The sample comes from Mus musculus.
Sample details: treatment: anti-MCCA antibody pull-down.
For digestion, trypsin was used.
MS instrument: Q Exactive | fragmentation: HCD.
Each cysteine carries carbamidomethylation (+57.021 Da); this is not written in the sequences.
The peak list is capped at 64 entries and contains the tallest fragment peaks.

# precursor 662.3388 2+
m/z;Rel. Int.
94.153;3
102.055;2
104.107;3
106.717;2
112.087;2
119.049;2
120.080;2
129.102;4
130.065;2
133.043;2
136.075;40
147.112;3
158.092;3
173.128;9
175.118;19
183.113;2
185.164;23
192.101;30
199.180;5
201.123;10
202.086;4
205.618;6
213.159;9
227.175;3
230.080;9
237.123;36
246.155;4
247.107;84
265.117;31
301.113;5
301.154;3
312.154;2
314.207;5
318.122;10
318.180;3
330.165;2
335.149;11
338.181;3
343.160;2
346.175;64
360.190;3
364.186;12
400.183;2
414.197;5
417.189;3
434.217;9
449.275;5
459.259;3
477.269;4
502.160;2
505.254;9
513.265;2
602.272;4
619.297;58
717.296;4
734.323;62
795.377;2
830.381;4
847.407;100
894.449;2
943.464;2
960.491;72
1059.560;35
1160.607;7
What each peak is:
| m/z | ion |
|---|---|
| 175.118 | y1 +R |
| 335.149 | y2 +C |
| 434.217 | y3 +V |
| 505.254 | y4 +A |
| 619.297 | y5 +N |
| 734.323 | y6 +D |
| 847.407 | y7 +L |
| 960.491 | y8 +I |
| 1059.560 | y9 +V |
| 1160.607 | y10 +T |
| 265.117 | b2 +YT |
| 364.186 | b3 +V |
| 477.269 | b4 +I |
| 158.092 | y1-NH3 |
| 318.122 | y2-NH3 |
| 417.189 | y3-NH3 |
| 602.272 | y5-NH3 |
| 717.296 | y6-NH3 |
| 830.381 | y7-NH3 |
| 943.464 | y8-NH3 |
| 247.107 | b2-H2O |
| 346.175 | b3-H2O |
| 459.259 | b4-H2O |
| 237.123 | a2 |
| 449.275 | a4 |
| 173.128 | TV-CO internal |
| 183.113 | TV-H2O internal |
| 185.164 | VI-CO internal |
| 199.180 | IL-CO internal |
| 201.123 | TV internal |
| 213.159 | VI internal |
| 227.175 | IL internal |
| 301.113 | DNA internal |
| 314.207 | TVI internal |
| 343.160 | LDN internal |
| 400.183 | DNAV internal |
| 414.197 | LDNA internal |
| 112.087 | imm R-NH3 |
| 133.043 | imm C(cam) |
| 136.075 | imm Y |
Top hit: YTVILDNAVCR
Match confidence: confident, 99%
Mods: only the fixed ones
Molecular formula: C57H94N16O18S
Theoretical neutral mass: 1322.6653 Da
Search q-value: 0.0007
Protein: Titin (Ttn, A2ASS6)
Protein positions: 29423-29433
Stretches of unproven order: none